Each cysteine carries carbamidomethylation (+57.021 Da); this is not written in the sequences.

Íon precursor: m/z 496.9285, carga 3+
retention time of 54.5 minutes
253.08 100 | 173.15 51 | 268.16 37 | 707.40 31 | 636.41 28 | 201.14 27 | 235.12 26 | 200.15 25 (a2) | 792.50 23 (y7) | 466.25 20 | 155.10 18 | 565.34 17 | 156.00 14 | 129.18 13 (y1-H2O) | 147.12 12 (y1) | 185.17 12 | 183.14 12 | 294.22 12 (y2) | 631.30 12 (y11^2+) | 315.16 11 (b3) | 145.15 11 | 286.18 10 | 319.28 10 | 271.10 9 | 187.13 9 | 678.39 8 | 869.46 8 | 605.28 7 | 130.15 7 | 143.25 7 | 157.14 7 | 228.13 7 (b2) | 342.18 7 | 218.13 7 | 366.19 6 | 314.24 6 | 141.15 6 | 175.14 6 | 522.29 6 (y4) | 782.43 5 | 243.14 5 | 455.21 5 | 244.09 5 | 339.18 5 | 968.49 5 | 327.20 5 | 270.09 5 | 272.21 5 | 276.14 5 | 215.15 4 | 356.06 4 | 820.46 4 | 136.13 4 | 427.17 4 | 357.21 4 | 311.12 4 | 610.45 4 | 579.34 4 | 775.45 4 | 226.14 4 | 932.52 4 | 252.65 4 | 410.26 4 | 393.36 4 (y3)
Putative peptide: NISRPEQAAEVFK
Match confidence: firm, 99%
Alternatives: n/a
Modifications: none | Formula: C65H105N19O21 | Theoretical neutral mass: 1487.7732 Da | Error: -6.4 ppm | Share of listed intensity explained: 16% | Cleavages seen: 7 of 12 | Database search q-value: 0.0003 | Organism: Prymnesium parvum | Precursor neutral mass: 1487.764 Da

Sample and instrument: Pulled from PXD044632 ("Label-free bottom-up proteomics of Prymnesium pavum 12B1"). Source organism: Prymnesium parvum. Conditions of this sample: strain: 12B1; material: lyophilized cell pellet; extract: tryptic peptides (urea/SDS lysate). Proteolysis was carried out with trypsin. Precursors were fragmented using HCD; instrument: Orbitrap Fusion. Fragment masses are of low resolution, good to about 0.5 m/z.